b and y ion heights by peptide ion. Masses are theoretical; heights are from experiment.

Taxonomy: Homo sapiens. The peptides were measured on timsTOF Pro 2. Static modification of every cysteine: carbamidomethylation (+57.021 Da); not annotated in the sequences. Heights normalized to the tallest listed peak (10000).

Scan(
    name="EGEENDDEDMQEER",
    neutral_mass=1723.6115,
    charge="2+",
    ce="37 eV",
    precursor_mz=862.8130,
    msms=[(1051.400, 5908, "y8"), (936.373, 5757, "y7"), (807.330, 8940, "y6"), (789.253, 4546, "b7"), (692.303, 3940, "y5"), (674.226, 3030, "b6"), (561.263, 6514, "y4"), (559.199, 3789, "b5"), (445.157, 3333, "b4"), (433.204, 10000, "y3"), (316.114, 7578, "b3"), (304.162, 3635, "y2")]
)

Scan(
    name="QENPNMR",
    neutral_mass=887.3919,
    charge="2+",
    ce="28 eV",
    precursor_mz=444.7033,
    msms=[(760.341, 1525, "y6"), (714.288, 207, "b6"), (631.298, 5669, "y5"), (583.247, 182, "b5"), (517.255, 10000, "y4"), (420.202, 2849, "y3"), (372.151, 273, "b3"), (306.159, 2013, "y2"), (258.108, 489, "b2")]
)

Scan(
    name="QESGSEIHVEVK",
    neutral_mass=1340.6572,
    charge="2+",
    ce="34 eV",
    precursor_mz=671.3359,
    msms=[(1096.491, 6885, "b10"), (1084.563, 10000, "y10"), (997.531, 1639, "y9"), (967.448, 3770, "b9"), (940.510, 4917, "y8"), (853.478, 8359, "y7"), (731.321, 7051, "b7"), (724.435, 9834, "y6"), (618.237, 1639, "b6"), (611.351, 6724, "y5"), (474.292, 10000, "y4"), (375.224, 9346, "y3"), (258.108, 9507, "b2")]
)

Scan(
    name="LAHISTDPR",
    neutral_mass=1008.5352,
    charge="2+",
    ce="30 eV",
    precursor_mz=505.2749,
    msms=[(825.421, 812, "y7"), (738.378, 5000, "b7"), (688.362, 2330, "y6"), (623.351, 995, "b6"), (575.278, 2198, "y5"), (522.303, 1519, "b5"), (488.246, 262, "y4"), (435.271, 3167, "b4"), (387.199, 1152, "y3"), (322.187, 4868, "b3"), (272.172, 10000, "y2")]
)

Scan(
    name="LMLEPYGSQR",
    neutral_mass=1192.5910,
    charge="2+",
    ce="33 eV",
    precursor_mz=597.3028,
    msms=[(1080.514, 1840, "y9"), (949.474, 632, "y8"), (836.390, 10000, "y7"), (707.347, 5918, "y6"), (610.294, 2184, "y5"), (487.258, 1494, "b4"), (447.231, 575, "y4"), (358.216, 632, "b3"), (245.132, 4080, "b2")]
)

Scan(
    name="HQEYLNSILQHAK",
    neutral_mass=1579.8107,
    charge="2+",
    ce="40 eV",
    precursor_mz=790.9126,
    msms=[(985.474, 2472, "b8"), (910.510, 2585, "y8"), (872.390, 1124, "b7"), (796.468, 4607, "y7"), (785.358, 7305, "b6"), (671.315, 7080, "b5"), (596.352, 3035, "y5"), (558.231, 5171, "b4"), (483.267, 7080, "y4"), (355.209, 10000, "y3"), (266.125, 4832, "b2")]
)

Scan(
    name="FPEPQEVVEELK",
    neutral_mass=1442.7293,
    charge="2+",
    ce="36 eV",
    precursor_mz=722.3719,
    msms=[(1070.573, 5034, "y9"), (1055.504, 792, "b9"), (973.520, 720, "y8"), (845.461, 720, "y7"), (716.419, 2086, "y6"), (617.350, 3022, "y5"), (518.282, 1583, "y4"), (389.239, 2661, "y3"), (374.171, 3669, "b3"), (260.197, 10000, "y2"), (245.128, 3669, "b2")]
)

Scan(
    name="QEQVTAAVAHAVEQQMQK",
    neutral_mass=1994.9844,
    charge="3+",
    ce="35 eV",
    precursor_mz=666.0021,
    msms=[(1339.679, 685, "y12"), (1205.627, 1233, "b12"), (1169.573, 719, "y10"), (1106.559, 719, "b11"), (1098.536, 719, "y9"), (961.477, 1610, "y8"), (934.470, 1301, "y17^2"), (890.440, 1713, "y7"), (869.949, 2842, "y16^2"), (861.417, 1644, "b16^2"), (805.920, 2705, "y15^2"), (791.372, 993, "y6"), (756.385, 10000, "y14^2"), (731.868, 959, "b14^2"), (728.357, 788, "b7"), (705.862, 891, "y13^2"), (670.343, 1986, "y12^2"), (667.839, 1781, "b13^2"), (662.329, 1644, "y5"), (657.320, 342, "b6"), (634.824, 1267, "y11^2"), (603.317, 2739, "b12^2"), (586.283, 856, "b5"), (585.290, 3289, "y10^2"), (553.783, 1781, "b11^2"), (549.772, 3596, "y9^2"), (534.270, 753, "y4"), (518.265, 1267, "b10^2"), (485.235, 1576, "b4"), (406.212, 2944, "y3"), (386.167, 1918, "b3"), (275.171, 1130, "y2"), (258.108, 1849, "b2")]
)

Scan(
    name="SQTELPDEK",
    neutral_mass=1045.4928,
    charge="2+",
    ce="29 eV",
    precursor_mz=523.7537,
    msms=[(831.409, 6709, "y7"), (730.362, 2744, "y6"), (656.325, 1281, "b6"), (601.319, 6401, "y5"), (488.235, 10000, "y4"), (446.188, 2561, "b4"), (391.182, 3840, "y3"), (317.146, 2927, "b3"), (276.155, 2378, "y2"), (216.098, 3840, "b2")]
)

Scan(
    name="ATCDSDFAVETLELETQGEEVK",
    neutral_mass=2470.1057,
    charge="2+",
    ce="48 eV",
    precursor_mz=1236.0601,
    msms=[(967.383, 9048, "b9"), (797.277, 5713, "b7"), (790.394, 2620, "y7"), (650.209, 3096, "b6"), (561.288, 10000, "y5"), (535.182, 7856, "b5")]
)

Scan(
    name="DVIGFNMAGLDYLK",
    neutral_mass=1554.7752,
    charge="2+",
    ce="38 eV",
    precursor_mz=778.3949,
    msms=[(1228.603, 4238, "y11"), (1171.582, 1864, "y10"), (1024.513, 3560, "y9"), (910.470, 4746, "y8"), (848.397, 4746, "b8"), (779.430, 1864, "y7"), (708.393, 6777, "y6"), (651.371, 4238, "y5"), (646.320, 6948, "b6"), (538.287, 7798, "y4"), (532.277, 10000, "b5"), (423.260, 8135, "y3"), (385.208, 9150, "b4"), (328.187, 4238, "b3"), (215.103, 4915, "b2")]
)

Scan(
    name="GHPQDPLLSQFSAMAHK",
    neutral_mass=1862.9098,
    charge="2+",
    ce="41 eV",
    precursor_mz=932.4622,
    msms=[(1006.477, 4807, "y9"), (745.363, 1923, "b7"), (644.318, 5576, "y6"), (557.286, 10000, "y5"), (535.226, 4038, "b5"), (486.249, 10000, "y4"), (355.209, 4424, "y3")]
)